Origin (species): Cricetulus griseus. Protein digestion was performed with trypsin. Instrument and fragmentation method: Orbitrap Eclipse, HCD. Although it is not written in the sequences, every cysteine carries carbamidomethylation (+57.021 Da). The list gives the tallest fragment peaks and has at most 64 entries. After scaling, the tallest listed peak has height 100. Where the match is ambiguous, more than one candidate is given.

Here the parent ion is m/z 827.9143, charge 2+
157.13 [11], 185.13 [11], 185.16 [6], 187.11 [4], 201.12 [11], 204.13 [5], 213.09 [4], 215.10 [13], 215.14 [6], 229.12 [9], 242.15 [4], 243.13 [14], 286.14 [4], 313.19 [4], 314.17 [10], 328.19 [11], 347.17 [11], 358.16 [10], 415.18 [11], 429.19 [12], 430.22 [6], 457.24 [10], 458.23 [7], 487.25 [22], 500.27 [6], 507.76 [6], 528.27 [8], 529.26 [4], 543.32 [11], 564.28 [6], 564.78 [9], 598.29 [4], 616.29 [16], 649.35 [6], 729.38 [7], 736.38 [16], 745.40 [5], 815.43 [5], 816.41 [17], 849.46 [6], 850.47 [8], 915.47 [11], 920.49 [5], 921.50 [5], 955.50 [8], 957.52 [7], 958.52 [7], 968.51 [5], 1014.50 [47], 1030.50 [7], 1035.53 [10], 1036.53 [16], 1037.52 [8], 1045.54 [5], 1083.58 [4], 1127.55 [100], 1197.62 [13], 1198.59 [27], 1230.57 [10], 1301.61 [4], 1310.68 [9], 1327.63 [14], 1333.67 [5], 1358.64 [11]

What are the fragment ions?
204.13  y2
430.22  y4
487.25  y5
616.29  y6
729.38  y7
816.41  y8
915.47  y9
1030.50  y10
1127.55  y11
564.28  y11²⁺
1198.59  y12
1327.63  y13
215.10  b2
328.19  b3
528.27  b5
598.29  y6-H2O
187.11  a2
500.27  a5
201.12  int SI
213.09  int PD
215.14  int IE-CO
229.12  int DI
243.13  int IE
314.17  int IEA
358.16  int DIE

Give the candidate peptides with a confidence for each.
VDIEAPDVSIEGPEGK 90%
Looks chimeric with: VLFRPSDAASSSNLDALSSNTSLK, charge 3, m/z 827.43; its peaks: y6 649.35, y7 736.38, y8 849.46, y10 1035.53